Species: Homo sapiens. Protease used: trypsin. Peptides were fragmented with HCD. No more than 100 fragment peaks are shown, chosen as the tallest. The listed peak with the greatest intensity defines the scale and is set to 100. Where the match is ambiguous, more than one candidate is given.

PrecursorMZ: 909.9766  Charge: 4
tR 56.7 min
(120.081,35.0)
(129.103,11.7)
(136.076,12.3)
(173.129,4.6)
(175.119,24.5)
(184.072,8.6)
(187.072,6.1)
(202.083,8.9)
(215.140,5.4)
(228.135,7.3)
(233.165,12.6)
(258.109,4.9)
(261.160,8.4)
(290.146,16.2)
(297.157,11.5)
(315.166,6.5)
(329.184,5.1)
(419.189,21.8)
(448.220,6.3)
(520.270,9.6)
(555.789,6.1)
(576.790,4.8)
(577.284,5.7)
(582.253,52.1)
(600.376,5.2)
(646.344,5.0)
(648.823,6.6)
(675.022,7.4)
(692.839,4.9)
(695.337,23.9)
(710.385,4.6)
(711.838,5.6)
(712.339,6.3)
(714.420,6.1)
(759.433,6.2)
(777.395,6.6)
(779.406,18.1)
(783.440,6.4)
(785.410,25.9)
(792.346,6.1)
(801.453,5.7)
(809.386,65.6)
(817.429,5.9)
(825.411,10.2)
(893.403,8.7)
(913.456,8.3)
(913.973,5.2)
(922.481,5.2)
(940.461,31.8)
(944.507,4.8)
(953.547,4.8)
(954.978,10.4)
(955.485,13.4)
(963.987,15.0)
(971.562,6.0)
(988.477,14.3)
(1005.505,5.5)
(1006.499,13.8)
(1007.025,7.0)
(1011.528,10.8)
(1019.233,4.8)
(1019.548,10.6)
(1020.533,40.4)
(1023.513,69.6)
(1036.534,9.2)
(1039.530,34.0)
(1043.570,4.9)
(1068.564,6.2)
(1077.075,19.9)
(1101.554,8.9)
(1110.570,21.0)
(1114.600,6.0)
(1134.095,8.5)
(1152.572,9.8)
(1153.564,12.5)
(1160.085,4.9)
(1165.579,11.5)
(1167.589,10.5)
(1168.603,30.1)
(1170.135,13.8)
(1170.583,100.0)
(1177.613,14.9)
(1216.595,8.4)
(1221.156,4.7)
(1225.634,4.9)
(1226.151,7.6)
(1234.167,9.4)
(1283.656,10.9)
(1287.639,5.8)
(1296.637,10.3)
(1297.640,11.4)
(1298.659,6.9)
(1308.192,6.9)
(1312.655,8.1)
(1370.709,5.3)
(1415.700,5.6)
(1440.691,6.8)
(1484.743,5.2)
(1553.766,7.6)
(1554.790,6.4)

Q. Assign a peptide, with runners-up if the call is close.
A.
1. KGFDFTLMVAGESGLGKSTLINSLFLTNLYEDR (90%)

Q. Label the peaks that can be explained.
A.
F immonium	120.081
Y immonium	136.076
y1	175.119
int. NS-H2O	184.072
int. GE	187.072
int. NS	202.083
int. IN	228.135
int. LF-CO	233.165
int. AGE	258.109
int. LF	261.160
y2	290.146
int. INS-H2O	297.157
int. INS	315.166
int. LTN	329.184
y3	419.189
b4	448.220
b9^2+	520.270
b10^2+	555.789
y9-H2O^2+	576.790
b5-H2O	577.284
y4	582.253
b12^2+	648.823
y5	695.337
b14-H2O^2+	711.838
b14-NH3^2+	712.339
b15^2+	777.395
b23^3+	785.410
y6-NH3	792.346
y6	809.386
y7-NH3	893.403
b18^2+	913.456
b8	940.461
b19-H2O^2+	954.978
b19-NH3^2+	955.485
b19^2+	963.987
y8-H2O	1005.505
y8-NH3	1006.499
b20-H2O^2+	1011.528
b20^2+	1020.533
y8	1023.513
b9	1039.530
b21-NH3^2+	1068.564
b21^2+	1077.075
b10	1110.570
b22^2+	1134.095
y9-H2O	1152.572
y9-NH3	1153.564
b11	1167.589
b23-H2O^2+	1168.603
y9	1170.583
b23^2+	1177.613
b24-NH3^2+	1225.634
b24^2+	1234.167
y10	1283.656
b12	1296.637
b12 isotope	1297.640
y11	1370.709
b14	1440.691
y12	1484.743
b15	1553.766
Looks chimeric with: LTIVDAVGFGDQINKDESYRPIVDYIDAQFENYLQEELK, charge 5, m/z 910.46; its peaks: b2 215.140, y5 646.344, y6 759.433, y8 1036.534, y9 1165.579, y10 1312.655